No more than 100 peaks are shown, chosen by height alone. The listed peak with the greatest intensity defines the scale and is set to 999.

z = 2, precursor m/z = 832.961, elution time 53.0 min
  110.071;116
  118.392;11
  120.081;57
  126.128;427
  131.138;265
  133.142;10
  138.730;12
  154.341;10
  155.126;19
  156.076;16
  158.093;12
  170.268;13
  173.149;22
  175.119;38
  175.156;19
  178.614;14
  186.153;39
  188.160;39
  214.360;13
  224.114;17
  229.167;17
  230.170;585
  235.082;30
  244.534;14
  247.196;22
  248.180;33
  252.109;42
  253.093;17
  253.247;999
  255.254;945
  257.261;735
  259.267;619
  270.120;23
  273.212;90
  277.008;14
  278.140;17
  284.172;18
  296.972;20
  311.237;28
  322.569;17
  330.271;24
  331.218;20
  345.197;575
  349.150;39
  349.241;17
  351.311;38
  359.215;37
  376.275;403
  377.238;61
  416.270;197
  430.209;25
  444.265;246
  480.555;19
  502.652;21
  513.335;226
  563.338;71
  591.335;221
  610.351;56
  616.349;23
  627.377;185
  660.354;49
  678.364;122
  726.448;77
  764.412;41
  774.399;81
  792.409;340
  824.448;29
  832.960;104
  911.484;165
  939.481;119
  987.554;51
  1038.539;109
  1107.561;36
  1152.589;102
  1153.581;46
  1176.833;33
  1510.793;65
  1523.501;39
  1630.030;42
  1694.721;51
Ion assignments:
ion	m/z
y1	376.28
y2	513.34
y3	627.38
y4	726.45
y6	987.55
b1	345.20
b2	444.27
b3	591.34
b4	678.36
b5	792.41
b6	939.48
b7	1038.54
b8	1152.59
y3-NH3	610.35
b4-H2O	660.35
b5-H2O	774.40
a2	416.27
a3	563.34
a5	764.41
a6	911.48
parent-NH3++	824.45
parent++	832.96
int. FSN	349.15
immonium H	110.07
immonium F	120.08
whole tag	230.17
reporter ion	126.13
reporter ion	131.14
Call: (+229.16)-DVFSNFVNHK(+229.16)
Conf.: secure
Modifications: a TMT 6/10/11-plex tag on the N-terminus and a TMT 6/10/11-plex tag on K10
Elemental formula: C71[13C]8H119N17[15N]2O20
Theoretical neutral mass: 1663.9088 Da
Matched intensity: 52%
Backbone bonds with an ion: 9 of 9
Source protein: EF-hand domain-containing protein (KIW84_074077, A0A9D4VT33)
Position in protein: 25-34
Species: Pisum sativum
Precursor neutral mass: 1663.907 Da

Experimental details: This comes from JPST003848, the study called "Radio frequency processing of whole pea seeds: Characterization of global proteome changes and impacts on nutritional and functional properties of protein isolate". The sample was obtained from Lathyrus oleraceus subsp. oleraceus. Sample details: material: seed protein isolate. The enzyme used for digestion was trypsin. Run on Q Exactive.